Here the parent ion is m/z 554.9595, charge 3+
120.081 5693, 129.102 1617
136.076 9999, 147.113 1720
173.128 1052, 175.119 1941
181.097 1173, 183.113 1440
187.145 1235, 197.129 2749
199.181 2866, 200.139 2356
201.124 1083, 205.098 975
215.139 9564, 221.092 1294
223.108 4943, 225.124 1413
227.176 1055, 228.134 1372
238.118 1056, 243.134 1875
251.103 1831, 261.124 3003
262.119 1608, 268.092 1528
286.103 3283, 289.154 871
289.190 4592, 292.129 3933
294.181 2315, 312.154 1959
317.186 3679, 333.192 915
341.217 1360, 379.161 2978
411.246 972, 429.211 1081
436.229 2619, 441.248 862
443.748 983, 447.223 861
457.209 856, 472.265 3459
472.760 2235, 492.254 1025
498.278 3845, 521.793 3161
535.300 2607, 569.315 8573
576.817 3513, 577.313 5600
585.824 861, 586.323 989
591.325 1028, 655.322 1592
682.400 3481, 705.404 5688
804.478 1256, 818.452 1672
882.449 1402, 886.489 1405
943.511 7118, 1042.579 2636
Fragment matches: immonium F 120.081; immonium Y 136.076; LS-CO internal 173.128; y1 175.119; LS-H2O internal 183.113; QV-CO internal 200.139; LS internal 201.124; GF internal 205.098; a2 215.139; SY-CO internal 223.108; b2-H2O 225.124; QV internal 228.134; b2 243.134; SY internal 251.103; GGF internal 262.119; YQ internal 292.129; b3-H2O 312.154; y6-NH3++ 333.192; SYQ internal 379.161; y3 411.246; y8++ 443.748; y4 498.278; y10++ 521.793; y5 569.315; y11-H2O++ 576.817; y11-NH3++ 577.313; y11++ 585.824; y11++ iso1 586.323; y6 682.400; y8 886.489; y9 943.511; y10 1042.579
Likeliest peptide: ELSYQVGGFIASHVR
Match confidence: very high
Other candidates: none in contention
Modified residues: none
Theoretical neutral mass: 1661.8526 Da
Error: +2.5 ppm
Explained intensity: 61%
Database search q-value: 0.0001
Taxon: Psylliodes chrysocephalus
Neutral mass: 1661.857 Da
Likely co-fragmented peptide: DSTVGIVGFGR/2 at m/z 554.30, with y4 436.229; y5 535.300; y7 705.404; y8 804.478

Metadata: The sample is from Psylliodes chrysocephalus. The sample: material: whole body, adult females (pool of 4). Proteolytic enzyme: trypsin. Peptides were fragmented with HCD and the spectra were recorded on Q Exactive.